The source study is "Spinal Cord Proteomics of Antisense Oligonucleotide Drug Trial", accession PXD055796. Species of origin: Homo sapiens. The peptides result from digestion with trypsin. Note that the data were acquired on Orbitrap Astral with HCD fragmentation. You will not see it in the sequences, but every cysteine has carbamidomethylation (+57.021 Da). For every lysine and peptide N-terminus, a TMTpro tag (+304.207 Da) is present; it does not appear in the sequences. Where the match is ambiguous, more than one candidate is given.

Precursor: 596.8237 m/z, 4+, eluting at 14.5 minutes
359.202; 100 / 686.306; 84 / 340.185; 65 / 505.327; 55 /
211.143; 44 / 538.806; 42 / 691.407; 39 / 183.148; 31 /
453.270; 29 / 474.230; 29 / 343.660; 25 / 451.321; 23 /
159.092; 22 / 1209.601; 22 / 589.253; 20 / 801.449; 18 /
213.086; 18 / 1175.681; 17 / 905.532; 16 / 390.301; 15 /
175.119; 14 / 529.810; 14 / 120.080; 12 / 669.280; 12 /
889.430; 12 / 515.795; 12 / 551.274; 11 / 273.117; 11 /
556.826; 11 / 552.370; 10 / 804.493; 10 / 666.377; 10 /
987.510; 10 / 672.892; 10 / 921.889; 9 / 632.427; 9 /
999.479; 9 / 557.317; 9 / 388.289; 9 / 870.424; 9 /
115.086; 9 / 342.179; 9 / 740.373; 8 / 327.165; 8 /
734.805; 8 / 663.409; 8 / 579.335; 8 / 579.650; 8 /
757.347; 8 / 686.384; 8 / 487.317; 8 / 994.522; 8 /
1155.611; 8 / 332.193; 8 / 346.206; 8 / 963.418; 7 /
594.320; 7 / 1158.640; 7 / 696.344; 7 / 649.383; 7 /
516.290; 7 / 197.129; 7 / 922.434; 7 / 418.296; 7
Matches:
* ISWLTNGVPIEIAPDDPSR, probability 99%
Theoretical neutral mass: 2383.2708 Da
Error: -2.1 ppm
Matched intensity: 68%
Bond coverage: 14 of 18
From protein: Neuronal cell adhesion molecule (NRCAM, Q92823)
Protein positions: 392-410
Observed mass: 2383.266 Da
Order not fixed by the main ion series: N6-V8, P9-I10, P17-S18
Labelled peaks: 159.092 is immonium W; 175.119 is y1+; 183.148 is int. PI-CO; 197.129 is int. VP; 211.143 is int. PI; 213.086 is int. PD; 273.117 is int. TNG; 340.185 is int. PIE; 342.179 is y3-NH3+; 343.660 is y6++; 359.202 is y3+; 390.301 is a1+; 418.296 is b1+; 453.270 is int. PIEI; 474.230 is y4+; 487.317 is b2-H2O+; 505.327 is b2+; 589.253 is y5+; 663.409 is a3+; 669.280 is y6-NH3+; 686.306 is y6+; 691.407 is b3+; 740.373 is y14++; 757.347 is y7+; 804.493 is b4+; 870.424 is y8+; 905.532 is b5+; 999.479 is y9+; 1158.640 is b8-NH3+; 1175.681 is b8+; 1209.601 is y11+